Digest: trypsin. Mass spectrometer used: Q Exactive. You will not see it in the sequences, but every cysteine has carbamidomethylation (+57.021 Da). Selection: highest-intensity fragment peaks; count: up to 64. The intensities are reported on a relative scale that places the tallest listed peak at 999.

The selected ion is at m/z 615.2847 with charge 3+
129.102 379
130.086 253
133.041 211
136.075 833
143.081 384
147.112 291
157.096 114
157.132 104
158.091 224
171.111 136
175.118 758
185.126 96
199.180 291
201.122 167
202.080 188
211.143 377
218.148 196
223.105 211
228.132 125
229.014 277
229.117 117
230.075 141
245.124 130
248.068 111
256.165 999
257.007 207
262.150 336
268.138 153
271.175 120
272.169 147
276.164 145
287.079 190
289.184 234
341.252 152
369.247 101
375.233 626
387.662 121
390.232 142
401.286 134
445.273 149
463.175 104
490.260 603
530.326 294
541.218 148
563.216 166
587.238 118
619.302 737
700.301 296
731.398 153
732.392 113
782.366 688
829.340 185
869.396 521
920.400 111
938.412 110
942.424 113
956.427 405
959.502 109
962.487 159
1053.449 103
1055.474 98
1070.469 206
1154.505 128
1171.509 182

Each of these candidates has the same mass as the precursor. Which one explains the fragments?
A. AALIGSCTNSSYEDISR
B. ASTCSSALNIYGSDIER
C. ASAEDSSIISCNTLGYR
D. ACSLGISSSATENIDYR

Chosen: A (AALIGSCTNSSYEDISR). Counting the matched b and y ions gives 13 for A, 2 for B, 1 for C and 1 for D.

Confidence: 99%
Fragment annotation:
Imm-C(cam)	133.041
Imm-Y	136.075
b2	143.081
int AL-CO	157.132
y1-NH3	158.091
int IG	171.111
y1	175.118
int AL	185.126
int IS	201.122
int NS	202.080
int DI	229.117
y2-NH3	245.124
int SC	248.068
b3	256.165
y2	262.150
a4	341.252
b4	369.247
y3	375.233
y4	490.260
y5	619.302
y6	782.366
y7	869.396
y8-H2O	938.412
y8	956.427
y9-NH3	1053.449
y9	1070.469
y10	1171.509